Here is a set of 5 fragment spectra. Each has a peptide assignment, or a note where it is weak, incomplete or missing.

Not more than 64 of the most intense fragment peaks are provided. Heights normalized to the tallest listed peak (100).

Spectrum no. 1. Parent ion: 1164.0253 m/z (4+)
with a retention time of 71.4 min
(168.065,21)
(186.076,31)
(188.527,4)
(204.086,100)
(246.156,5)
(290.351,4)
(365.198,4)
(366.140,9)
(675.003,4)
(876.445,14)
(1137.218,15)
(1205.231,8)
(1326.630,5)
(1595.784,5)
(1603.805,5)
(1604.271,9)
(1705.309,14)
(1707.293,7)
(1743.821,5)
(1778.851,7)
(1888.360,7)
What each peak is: nothing assigned
Peptide call: not identified

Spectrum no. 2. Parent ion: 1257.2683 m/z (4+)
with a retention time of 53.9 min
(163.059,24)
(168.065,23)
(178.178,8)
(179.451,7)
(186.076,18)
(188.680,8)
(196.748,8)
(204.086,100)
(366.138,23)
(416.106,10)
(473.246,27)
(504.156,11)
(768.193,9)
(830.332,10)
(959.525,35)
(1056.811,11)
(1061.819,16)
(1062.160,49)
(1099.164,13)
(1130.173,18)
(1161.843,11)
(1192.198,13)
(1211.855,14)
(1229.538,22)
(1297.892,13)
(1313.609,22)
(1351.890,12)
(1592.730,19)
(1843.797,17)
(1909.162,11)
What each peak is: nothing assigned
Peptide call: no peptide assigned

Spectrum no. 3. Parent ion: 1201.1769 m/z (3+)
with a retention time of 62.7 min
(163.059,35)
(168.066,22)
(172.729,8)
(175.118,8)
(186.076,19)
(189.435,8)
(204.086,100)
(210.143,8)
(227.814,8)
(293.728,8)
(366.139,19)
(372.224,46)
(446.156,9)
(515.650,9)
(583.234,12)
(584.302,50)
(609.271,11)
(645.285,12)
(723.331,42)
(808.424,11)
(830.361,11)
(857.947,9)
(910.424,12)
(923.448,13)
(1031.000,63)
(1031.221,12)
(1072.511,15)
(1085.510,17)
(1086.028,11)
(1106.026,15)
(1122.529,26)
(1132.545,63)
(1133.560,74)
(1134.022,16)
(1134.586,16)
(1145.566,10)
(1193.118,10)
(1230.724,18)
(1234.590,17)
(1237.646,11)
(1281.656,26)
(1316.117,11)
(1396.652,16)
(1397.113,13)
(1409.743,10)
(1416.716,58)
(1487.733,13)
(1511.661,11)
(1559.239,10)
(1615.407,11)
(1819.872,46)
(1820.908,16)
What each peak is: {"175.118": "y1", "723.331": "y6", "923.448": "y8", "1416.716": "y12", "1487.733": "y13", "808.424": "y14 2+", "446.156": "b4", "645.285": "b6", "168.066": "ox HexNAc-2H2O", "186.076": "ox HexNAc-H2O", "204.086": "ox HexNAc", "366.139": "ox HexHexNAc", "1031.000": "Y0 2+", "1132.545": "Y1 2+"}
Peptide call: N[Glycan:HexNAc2Hex7]ESDKAPWPLSLPGC[Carbamidomethyl]PHR
Estimated probability: 90%

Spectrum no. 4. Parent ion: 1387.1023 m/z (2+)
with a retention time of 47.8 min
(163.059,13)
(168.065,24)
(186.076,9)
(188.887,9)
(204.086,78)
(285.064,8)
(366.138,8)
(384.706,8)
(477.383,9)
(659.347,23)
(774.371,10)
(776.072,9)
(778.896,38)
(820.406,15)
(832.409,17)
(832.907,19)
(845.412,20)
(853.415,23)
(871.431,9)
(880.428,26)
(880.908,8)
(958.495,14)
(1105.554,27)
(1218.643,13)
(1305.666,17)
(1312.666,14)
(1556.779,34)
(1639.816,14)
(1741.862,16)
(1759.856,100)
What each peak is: {"659.347": "y5", "774.371": "y6", "845.412": "y7", "958.495": "y8", "1105.554": "y9", "1218.643": "y10", "1305.666": "y11", "880.428": "b8-H2O", "168.065": "ox HexNAc-2H2O", "186.076": "ox HexNAc-H2O", "204.086": "ox HexNAc", "366.138": "ox HexHexNAc", "778.896": "Y0 2+", "1556.779": "Y0", "1759.856": "Y1"}
Peptide call: N[Glycan:HexNAc2Hex5]HSIFLADINQER
Estimated probability: 90%

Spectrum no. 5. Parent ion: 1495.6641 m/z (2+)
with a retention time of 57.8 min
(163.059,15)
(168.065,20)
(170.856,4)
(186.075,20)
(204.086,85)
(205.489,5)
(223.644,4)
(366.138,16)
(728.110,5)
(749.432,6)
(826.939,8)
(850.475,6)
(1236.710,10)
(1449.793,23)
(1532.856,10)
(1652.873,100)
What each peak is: nothing assigned
Peptide call: none found

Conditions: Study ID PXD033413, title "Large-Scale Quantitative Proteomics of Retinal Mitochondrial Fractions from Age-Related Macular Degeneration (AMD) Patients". This one is from Homo sapiens. Protein digestion was performed with trypsin. Data acquired on Orbitrap Fusion Lumos.